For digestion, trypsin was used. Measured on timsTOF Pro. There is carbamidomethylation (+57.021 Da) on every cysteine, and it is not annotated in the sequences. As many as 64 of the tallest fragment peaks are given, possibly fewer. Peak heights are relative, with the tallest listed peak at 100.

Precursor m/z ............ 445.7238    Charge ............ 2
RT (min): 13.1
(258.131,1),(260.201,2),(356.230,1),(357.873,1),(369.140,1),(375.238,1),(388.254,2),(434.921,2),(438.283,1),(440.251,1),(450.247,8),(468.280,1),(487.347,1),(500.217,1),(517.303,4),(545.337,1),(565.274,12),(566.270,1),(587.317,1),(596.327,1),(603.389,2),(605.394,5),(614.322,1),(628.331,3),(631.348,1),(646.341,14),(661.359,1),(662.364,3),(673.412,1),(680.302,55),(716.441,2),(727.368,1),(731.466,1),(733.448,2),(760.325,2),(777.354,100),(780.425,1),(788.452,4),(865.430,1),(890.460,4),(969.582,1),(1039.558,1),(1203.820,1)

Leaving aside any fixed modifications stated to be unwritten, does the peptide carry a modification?
No.

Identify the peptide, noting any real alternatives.
IPDDFQR (prob. 99%)

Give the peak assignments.
y6 777.35
y5 680.30
y4 565.27
y3 450.25
y6-NH3 760.33

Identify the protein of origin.
Heme haloperoxidase family profile domain-containing protein (L915_05112, W2H7Y9), residues 219 to 225; number of other genes with the same peptide: 5.